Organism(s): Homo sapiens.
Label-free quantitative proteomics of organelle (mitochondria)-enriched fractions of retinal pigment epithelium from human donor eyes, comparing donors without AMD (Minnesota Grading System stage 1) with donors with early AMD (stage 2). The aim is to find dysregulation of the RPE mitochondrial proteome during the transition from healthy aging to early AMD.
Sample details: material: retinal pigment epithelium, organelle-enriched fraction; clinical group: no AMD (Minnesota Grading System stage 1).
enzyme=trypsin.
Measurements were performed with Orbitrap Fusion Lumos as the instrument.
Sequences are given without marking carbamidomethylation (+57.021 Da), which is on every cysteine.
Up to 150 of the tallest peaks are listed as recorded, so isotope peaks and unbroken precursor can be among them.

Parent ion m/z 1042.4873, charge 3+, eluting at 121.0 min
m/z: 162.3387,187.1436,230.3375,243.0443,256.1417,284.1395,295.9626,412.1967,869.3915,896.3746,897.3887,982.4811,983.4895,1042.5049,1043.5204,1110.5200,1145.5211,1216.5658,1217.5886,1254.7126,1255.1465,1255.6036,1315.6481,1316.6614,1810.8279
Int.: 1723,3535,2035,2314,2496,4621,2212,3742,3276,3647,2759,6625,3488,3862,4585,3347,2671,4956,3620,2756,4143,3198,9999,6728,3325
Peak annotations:
896.3746: y8
1110.5200: y10 +TL
1810.8279: y16
869.3915: b7
982.4811: b8 +I
1145.5211: b9 +Y
1216.5658: b10 +A
1315.6481: b11 +V
256.1417: int(PW-CO)
284.1395: int(PW)
412.1967: int(PWQ)
983.4895: b8 isotope
1316.6614: b11 isotope
Best match: KAFCSFQIYAVPWQGTMTLSKSTCQDA (60%)
Measured neutral mass: 3124.440 Da